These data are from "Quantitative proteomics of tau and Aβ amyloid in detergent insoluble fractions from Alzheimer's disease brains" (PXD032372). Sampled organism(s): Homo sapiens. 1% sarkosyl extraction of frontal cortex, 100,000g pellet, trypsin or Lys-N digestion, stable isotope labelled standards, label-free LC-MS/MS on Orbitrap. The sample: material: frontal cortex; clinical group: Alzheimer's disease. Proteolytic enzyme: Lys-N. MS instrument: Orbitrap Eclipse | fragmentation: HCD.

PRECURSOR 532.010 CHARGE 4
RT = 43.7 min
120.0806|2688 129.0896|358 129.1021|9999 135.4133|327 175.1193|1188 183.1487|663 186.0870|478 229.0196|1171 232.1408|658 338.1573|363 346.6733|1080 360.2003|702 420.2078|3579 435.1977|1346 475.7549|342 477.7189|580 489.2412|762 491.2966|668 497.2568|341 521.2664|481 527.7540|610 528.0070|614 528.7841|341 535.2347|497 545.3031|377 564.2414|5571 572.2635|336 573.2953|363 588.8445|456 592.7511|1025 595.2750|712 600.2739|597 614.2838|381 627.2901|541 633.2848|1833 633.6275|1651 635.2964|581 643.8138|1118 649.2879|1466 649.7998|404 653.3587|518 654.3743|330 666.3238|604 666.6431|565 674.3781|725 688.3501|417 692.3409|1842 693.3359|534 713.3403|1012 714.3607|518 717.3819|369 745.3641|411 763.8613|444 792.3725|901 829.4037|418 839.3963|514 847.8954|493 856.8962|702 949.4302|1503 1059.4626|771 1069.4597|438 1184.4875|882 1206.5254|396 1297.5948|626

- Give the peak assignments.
  120.0806,immonium F
175.1193,y1+
186.0870,int. GGA
338.1573,y5-NH3++
346.6733,y5++
420.2078,y6++
435.1977,y3+
477.7189,y7++
521.2664,b15+++
527.7540,precursor-NH3++++
528.0070,precursor-NH3++++ iso1
528.7841,b11++
535.2347,y8++
564.2414,y4+
592.7511,y9++
595.2750,y15+++
614.2838,y16+++
633.2848,y17+++
635.2964,b13-NH3++
643.8138,b13++
649.2879,y10++
666.3238,y18+++
692.3409,y5+
713.3403,y11++
763.8613,y12++
792.3725,y13++
839.3963,y6+
847.8954,y14-H2O++
856.8962,y14++
949.4302,y17++
1069.4597,y8+
1184.4875,y9+

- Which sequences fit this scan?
  - KVGGAEGTKLDDDFKEMER - 99%

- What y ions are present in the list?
  y1, y3, y4, y5, y6, y7, y8, y9, y10, y11, y12, y13, y14, y15, y16, y17 and y18.

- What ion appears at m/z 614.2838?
  m/z 614.2838 is labelled y16+++, which refers to the last 16 residues (GAEGTKLDDDFKEMER), charge 3+.

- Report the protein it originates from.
  Endophilin-A1 (SH3GL2, Q99962), residues 20 to 38.